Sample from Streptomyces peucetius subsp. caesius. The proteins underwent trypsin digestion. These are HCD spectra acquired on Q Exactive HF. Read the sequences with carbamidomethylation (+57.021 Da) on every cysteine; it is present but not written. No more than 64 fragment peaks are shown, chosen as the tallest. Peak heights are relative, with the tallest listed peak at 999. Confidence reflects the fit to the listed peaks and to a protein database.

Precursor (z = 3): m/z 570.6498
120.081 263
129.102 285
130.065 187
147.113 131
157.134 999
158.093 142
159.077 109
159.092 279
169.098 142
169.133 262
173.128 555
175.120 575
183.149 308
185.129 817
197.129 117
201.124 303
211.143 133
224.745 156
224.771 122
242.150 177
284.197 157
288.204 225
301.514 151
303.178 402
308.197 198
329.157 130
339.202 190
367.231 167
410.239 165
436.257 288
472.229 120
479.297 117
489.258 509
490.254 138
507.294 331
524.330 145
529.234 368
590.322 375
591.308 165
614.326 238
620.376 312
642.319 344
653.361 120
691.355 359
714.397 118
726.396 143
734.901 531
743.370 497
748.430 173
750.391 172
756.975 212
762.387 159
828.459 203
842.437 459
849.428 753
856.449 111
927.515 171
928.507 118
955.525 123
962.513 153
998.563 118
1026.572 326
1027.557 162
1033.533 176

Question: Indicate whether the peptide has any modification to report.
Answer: No modifications to list.

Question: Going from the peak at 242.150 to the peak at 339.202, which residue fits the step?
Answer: The residue matching the gap of 97.052 is proline (P), residue mass 97.053.

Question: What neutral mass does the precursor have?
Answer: Using (m/z − 1.00728) × 3, the mass is 1708.928 Da.

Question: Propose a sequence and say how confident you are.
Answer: AGIPPLQALSATTWGAR [99%]

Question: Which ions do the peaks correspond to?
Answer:
y1: 175.120
y3: 303.178
y4: 489.258
y6: 691.355
y7: 762.387
y8: 849.428
y9: 962.513
y14++: 734.901
b3: 242.150
b4: 339.202
b5: 436.257
b8: 748.430
y1-NH3: 158.093
y4-NH3: 472.229
y14-NH3++: 726.396
internal IPP: 308.197
internal PLQA: 410.239
internal PPLQA: 507.294
internal PPLQAL: 620.376
immonium W: 159.092